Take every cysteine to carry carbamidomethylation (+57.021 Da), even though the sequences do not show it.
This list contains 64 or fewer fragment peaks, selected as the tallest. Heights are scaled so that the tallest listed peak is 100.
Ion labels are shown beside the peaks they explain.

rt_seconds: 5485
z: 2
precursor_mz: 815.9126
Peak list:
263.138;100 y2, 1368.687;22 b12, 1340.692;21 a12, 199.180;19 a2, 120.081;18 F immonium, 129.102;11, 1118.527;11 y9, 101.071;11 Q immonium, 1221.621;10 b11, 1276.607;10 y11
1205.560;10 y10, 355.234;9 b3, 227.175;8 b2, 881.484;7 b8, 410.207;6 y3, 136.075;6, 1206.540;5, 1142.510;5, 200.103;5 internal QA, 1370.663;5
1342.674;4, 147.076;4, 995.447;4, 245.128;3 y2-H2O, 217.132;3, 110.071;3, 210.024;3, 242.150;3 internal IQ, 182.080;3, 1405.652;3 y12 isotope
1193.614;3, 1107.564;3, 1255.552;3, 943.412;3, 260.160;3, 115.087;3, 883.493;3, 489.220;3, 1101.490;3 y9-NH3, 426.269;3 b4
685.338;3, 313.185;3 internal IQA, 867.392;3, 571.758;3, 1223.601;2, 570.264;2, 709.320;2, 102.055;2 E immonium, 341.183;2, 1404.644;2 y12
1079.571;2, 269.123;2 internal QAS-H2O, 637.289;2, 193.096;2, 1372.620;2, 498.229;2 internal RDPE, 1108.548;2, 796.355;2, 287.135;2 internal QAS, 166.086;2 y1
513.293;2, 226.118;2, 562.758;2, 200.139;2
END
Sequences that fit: {"LIQASPRDPENFPF": 0.99}
Mods: none | Theoretical neutral mass: 1629.8151 Da | Share of listed intensity explained: 71% | Bond coverage: 8 of 13 | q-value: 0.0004 | Source protein: Ras-related protein Rab-7a (RAB7A, P51149) | Location: 107-120 | Taxon: Homo sapiens | Order not shown by the fragments: P6-D8, P9-N11

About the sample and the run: Source organism: Homo sapiens. Experimental condition: material: prefrontal cortex, sarkosyl-insoluble filament extract; clinical group: FTLD-TDP type C; extract: sarkosyl-insoluble, chymotrypsin digest; fraction: 5. Proteins were cut into peptides with chymotrypsin. Precursors were fragmented using HCD; instrument: Q Exactive Plus.